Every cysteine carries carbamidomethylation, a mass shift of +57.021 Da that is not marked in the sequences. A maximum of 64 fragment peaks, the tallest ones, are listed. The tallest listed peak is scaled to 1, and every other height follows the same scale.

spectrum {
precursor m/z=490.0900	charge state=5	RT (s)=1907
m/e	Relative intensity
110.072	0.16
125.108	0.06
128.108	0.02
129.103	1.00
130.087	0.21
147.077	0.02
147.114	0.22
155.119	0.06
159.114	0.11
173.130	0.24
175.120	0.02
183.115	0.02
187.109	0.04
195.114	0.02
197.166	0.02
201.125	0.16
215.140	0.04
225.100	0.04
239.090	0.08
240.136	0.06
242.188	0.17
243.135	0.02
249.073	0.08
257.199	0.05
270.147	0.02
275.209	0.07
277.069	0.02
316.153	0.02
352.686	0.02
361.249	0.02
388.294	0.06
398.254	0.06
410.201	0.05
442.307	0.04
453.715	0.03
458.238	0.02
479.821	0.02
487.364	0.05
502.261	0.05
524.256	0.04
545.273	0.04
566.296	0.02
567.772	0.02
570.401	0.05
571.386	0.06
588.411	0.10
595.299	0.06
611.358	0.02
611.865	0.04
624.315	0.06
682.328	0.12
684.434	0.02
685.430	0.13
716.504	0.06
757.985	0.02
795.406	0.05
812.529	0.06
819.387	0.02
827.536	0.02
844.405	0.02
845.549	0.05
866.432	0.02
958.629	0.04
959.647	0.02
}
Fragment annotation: y1 at 147.114; y2 at 275.209; y3 at 388.294; y4 at 487.364; y5 at 588.411; y6 at 716.504; y7 at 845.549; y8 at 958.629; y8++ at 479.821; y13++ at 757.985; b2 at 201.125; b5 at 502.261; b7 at 795.406; b11++ at 624.315; y1-H2O at 129.103; y1-NH3 at 130.087; y2-H2O at 257.199; y5-H2O at 570.401; y5-NH3 at 571.386; y7-H2O at 827.536; b2-H2O at 183.115; b3-H2O at 270.147; a2 at 173.130; int. SVE at 316.153; int. KTVI at 442.307; int. SVDR at 458.238; immonium H at 110.072
Top hit: LSSVDRHHSVEIKIEKTVIKK [secure, 99%]
PTMs: none | Elemental formula: C108H188N32O32 | Calculated monoisotopic mass: 2445.4067 Da | Precursor mass error: +2.8 ppm | Intensity explained: 63% | Species: Homo sapiens | Order taken from the database: L1-S2, S3-D5, R6-H7, S9-E11, I12-K13

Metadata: The sample under study is from Homo sapiens. Digest: trypsin. The fragmentation method was HCD.